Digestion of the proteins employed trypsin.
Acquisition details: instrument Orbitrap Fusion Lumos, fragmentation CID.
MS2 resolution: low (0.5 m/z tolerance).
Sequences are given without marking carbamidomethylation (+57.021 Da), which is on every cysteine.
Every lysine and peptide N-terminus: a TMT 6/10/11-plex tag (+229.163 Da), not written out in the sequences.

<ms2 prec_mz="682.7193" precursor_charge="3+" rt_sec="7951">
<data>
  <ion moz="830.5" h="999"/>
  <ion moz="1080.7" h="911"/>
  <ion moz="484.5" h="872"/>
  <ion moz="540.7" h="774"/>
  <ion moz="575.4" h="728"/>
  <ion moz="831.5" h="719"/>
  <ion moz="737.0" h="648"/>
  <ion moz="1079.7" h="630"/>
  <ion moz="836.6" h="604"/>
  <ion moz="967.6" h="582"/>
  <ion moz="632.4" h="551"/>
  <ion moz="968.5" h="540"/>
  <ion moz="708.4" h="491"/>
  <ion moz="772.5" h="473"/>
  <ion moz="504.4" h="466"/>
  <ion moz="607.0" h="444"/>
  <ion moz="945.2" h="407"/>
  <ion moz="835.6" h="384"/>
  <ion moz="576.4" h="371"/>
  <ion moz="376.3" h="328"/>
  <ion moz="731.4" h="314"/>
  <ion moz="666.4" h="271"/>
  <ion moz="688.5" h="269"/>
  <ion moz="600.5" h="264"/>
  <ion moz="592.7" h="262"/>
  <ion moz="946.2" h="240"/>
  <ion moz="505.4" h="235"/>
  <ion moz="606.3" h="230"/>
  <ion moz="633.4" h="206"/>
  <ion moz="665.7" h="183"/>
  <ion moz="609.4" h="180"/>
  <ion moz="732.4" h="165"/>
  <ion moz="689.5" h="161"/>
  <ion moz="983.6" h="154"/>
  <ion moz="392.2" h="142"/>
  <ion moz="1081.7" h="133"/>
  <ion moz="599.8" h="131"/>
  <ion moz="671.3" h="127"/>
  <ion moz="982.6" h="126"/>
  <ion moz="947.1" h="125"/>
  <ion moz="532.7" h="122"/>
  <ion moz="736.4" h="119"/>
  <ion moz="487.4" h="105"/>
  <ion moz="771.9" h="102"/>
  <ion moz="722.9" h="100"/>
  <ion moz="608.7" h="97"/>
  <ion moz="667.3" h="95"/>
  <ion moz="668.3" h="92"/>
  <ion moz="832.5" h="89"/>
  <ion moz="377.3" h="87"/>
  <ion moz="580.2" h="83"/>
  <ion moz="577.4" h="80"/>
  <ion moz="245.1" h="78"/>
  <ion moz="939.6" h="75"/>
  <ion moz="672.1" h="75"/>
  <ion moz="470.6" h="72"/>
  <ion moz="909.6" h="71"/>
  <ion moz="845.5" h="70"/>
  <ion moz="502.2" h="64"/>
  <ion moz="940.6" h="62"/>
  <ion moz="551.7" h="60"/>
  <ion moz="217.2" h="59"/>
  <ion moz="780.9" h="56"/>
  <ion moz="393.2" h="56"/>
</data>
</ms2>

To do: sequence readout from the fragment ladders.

With a charge of 3+, the precursor at m/z 682.7193 amounts to 2045.136 Da as a neutral molecule.

y series read C-terminus first; origin at water plus a proton (19.018):
y1 376.3: +357.3 = K(+229.16)
y2 504.4: +128.1 = Q
y3 575.4: +71.0 = A
y4 688.5: +113.1 = L/I
y5 835.6: +147.1 = F
y6 982.6: +147.0 = F
y7 1079.7: +97.1 = P
Intact peptide (MH+) less the final y ion: 966.4 = a gap of unknown composition

b fragments, read from the N-terminus, starting with one proton (1.007):
b(n) 632.4: +631.4 = a gap of unknown composition
b(n) 731.4: +99.0 = V
b(n) 830.5: +99.1 = V
b(n) 967.6: +137.1 = H

Sequence with mass gaps: {631.4}VVHPFFLAQK. L stands for leucine or isoleucine, which have the same mass.

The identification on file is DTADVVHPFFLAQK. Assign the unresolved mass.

(+229.16)-DTAD weighs 631.302, for the gap of 631.4.
Its calculated mass is 2045.135 Da, and the precursor gives 2045.136.

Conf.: 99%
Labelled peaks:
830.5 b6
484.5 b7(2+)
540.7 y7(2+)
575.4 y3
1079.7 y7
967.6 b7
632.4 b4
708.4 y10(2+)
504.4 y2
835.6 y5
576.4 y3 isotope
376.3 y1
731.4 b5
688.5 y4
606.3 b9(2+)
633.4 b4 isotope
732.4 b5 isotope
982.6 y6
532.7 b8(2+)
736.4 b11(2+)
487.4 y2-NH3
771.9 b12(2+)
377.3 y1 isotope
939.6 a7